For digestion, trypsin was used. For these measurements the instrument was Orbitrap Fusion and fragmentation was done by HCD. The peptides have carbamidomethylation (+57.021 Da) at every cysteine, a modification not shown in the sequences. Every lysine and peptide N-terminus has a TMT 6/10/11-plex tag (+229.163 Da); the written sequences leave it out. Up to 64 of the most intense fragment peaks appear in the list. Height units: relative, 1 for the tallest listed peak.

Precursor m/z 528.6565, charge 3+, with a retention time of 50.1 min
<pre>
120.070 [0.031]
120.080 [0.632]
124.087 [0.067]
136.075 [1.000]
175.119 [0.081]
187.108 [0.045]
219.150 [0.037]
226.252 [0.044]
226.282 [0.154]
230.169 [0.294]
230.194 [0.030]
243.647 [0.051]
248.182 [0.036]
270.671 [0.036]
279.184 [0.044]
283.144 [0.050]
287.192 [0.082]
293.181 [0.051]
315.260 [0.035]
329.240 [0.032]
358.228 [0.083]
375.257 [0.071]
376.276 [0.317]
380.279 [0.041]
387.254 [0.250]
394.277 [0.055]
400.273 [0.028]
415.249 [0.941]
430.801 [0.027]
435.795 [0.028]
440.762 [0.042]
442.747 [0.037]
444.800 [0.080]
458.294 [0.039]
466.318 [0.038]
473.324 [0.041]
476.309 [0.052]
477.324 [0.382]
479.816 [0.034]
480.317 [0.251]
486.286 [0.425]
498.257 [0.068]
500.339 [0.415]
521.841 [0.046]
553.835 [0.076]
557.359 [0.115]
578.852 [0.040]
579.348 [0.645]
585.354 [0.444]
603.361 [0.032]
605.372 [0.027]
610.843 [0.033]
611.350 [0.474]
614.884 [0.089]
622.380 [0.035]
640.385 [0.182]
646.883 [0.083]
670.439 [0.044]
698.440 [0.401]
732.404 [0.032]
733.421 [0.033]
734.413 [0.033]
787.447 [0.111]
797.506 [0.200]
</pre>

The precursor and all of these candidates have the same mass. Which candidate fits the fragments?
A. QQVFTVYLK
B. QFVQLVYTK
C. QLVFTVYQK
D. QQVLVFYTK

D, i.e. QQVLVFYTK. Totals of matched b and y ions: 4 for A, 4 for B, 2 for C and 9 for D.

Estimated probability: 0.99
Fragment annotation:
136.075  immonium Y
120.080  immonium F
585.354  b3
486.286  b2
698.440  b4
477.324  y2
376.276  y1
230.169  whole tag
797.506  b5
640.385  y3
557.359  a3
787.447  y4
358.228  b1
670.439  a4
458.294  a2
622.380  y3-H2O